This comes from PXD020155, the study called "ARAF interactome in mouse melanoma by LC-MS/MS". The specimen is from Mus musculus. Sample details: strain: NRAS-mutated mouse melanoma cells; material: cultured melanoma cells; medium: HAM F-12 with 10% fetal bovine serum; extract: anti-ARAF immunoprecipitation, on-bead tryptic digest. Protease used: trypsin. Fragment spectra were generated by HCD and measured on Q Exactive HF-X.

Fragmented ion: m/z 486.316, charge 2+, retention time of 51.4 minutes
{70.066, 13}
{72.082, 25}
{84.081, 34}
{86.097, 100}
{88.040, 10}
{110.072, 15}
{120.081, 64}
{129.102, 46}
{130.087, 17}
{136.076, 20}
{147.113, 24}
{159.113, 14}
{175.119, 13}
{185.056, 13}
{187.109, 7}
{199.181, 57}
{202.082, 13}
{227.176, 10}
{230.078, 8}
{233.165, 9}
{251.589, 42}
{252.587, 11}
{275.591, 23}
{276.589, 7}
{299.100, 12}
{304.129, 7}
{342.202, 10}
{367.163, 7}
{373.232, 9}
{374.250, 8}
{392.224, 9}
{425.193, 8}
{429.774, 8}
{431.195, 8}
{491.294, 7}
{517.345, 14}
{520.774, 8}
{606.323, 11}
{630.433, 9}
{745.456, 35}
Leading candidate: LIDLTKIR (prob. 99%)
Mods: none
Chemical formula: C44H82N12O12
Explained intensity: 40%
Backbone bonds with an ion: 5 of 7
Protein: ATP-dependent RNA helicase DDX25 (Ddx25, Q9QY15)
Location: 236-243
Peak identities: y1 at 175.119, y4 at 517.345, y5 at 630.433, y6 at 745.456, y6^2+ at 373.232, y7^2+ at 429.774, b2 at 227.176, b3 at 342.202, a2 at 199.181, imm(K-NH3) at 84.081, imm(L/I) at 86.097, imm(D) at 88.040